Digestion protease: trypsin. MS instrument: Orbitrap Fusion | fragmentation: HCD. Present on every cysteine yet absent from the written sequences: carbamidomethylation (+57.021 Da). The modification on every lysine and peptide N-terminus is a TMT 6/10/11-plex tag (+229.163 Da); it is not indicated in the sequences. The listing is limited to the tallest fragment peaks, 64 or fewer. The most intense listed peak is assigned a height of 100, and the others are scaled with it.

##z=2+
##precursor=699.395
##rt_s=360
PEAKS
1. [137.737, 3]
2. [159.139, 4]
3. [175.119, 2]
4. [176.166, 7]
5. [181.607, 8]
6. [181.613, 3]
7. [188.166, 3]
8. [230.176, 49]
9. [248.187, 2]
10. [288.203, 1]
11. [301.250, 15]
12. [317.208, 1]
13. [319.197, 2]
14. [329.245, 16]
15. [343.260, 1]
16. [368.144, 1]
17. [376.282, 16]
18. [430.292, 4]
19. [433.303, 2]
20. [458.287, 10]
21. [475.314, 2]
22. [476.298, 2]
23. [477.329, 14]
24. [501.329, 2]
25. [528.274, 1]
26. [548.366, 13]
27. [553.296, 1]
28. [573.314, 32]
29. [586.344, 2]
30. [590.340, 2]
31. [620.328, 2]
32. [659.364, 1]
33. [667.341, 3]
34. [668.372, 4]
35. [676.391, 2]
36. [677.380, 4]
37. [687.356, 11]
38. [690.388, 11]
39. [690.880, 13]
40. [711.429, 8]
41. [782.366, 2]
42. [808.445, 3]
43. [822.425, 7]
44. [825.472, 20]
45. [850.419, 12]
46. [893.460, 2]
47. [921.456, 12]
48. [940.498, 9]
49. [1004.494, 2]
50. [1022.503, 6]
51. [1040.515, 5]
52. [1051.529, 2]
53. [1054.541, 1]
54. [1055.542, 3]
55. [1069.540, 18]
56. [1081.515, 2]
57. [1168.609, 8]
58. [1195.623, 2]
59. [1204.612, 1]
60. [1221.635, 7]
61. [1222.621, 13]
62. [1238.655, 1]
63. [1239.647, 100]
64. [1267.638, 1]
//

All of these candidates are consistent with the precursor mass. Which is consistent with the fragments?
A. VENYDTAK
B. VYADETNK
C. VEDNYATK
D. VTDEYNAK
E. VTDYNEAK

Best fit: C
Matched b and y ions stand at 8 for A, 4 for B, 14 for C, 5 for D and 7 for E.

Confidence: near certain, 99%
What each peak is:
573.31 → b3
825.47 → y5
1069.54 → y7
329.25 → b1
376.28 → y1
301.25 → a1
477.33 → y2
690.88 → precursor-NH3++
548.37 → y3
921.46 → b6
850.42 → b5
690.39 → precursor-H2O++
687.36 → b4
458.29 → b2
940.50 → y6
711.43 → y4
822.43 → a5
1022.50 → b7
430.29 → a2
808.45 → y5-NH3
1051.53 → y7-H2O
1004.49 → b7-H2O
893.46 → a6
659.36 → a4